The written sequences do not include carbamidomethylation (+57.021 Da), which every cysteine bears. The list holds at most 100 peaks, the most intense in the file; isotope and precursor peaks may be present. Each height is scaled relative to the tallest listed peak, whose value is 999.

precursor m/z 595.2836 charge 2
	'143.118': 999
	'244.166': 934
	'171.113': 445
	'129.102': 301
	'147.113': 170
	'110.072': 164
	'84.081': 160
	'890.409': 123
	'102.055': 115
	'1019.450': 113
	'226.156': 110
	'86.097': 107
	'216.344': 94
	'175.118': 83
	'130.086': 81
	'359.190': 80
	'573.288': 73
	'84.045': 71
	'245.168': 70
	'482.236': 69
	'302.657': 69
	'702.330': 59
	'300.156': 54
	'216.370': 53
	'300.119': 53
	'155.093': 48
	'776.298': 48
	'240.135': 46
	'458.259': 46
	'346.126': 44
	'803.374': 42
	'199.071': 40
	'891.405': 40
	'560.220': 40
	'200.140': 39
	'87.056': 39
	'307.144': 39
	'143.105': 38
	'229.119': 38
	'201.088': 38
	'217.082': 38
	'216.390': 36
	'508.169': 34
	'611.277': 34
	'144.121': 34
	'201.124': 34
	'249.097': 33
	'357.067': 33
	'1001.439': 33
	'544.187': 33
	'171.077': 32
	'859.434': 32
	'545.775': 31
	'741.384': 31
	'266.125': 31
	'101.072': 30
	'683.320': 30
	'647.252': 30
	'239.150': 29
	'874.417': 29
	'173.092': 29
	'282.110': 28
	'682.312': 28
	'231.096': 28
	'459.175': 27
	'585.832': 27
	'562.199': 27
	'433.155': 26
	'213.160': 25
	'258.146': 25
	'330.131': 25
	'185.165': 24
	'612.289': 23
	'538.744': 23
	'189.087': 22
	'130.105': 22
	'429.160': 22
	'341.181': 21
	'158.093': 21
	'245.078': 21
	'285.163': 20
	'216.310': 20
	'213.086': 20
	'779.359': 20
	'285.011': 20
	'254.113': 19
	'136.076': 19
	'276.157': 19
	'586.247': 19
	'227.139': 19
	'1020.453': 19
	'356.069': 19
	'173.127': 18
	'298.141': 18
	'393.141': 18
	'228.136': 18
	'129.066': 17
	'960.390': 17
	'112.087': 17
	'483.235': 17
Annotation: [(147.113, "y1"), (244.166, "y2"), (359.190, "y3"), (458.259, "y4"), (573.288, "y5"), (702.330, "y6"), (803.374, "y7"), (890.409, "y8"), (1019.450, "y9"), (171.113, "b2"), (300.156, "b3"), (129.102, "y1-18"), (130.086, "y1-17"), (226.156, "y2-18"), (227.139, "y2-17"), (341.181, "y3-18"), (1001.439, "y9-18"), (143.118, "a2"), (171.077, "internal ST-18"), (189.087, "internal ST"), (199.071, "internal ES-18"), (201.124, "internal VE-28"), (213.086, "internal DP"), (217.082, "internal ES"), (229.119, "internal VE"), (231.096, "internal TE"), (245.078, "internal ED"), (330.131, "internal DVD"), (346.126, "internal TED"), (433.155, "internal STED"), (459.175, "internal EDVD"), (84.045, "E-18 immonium"), (84.081, "K-17 immonium"), (102.055, "E immonium"), (130.105, "y1-18 isotope"), (144.121, "a2 isotope"), (245.168, "y2 isotope"), (891.405, "y8 isotope"), (1020.453, "y9 isotope")]
First choice: AVESTEDVDPK, 99%
Modified residues: none
Calculated monoisotopic mass: 1188.5510 Da
Precursor error: +1.4 ppm
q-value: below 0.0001
Neutral mass: 1188.553 Da

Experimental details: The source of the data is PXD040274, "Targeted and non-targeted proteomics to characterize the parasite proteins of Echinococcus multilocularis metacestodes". The origin of the sample is Echinococcus multilocularis. The study characterises the proteome of in vitro grown Echinococcus multilocularis metacestodes, comparing vesicle tissue, vesicle fluid and conditioned culture medium, plus vesicle fluid from infected mice, and uses targeted proteomics to follow uptake of HA-tagged antigen B subunits. Sample conditions: material: metacestode vesicle tissue; method: nanoLC C18, Q Exactive, data-dependent label-free. Enzyme used for proteolysis: trypsin. Peptides were fragmented with HCD.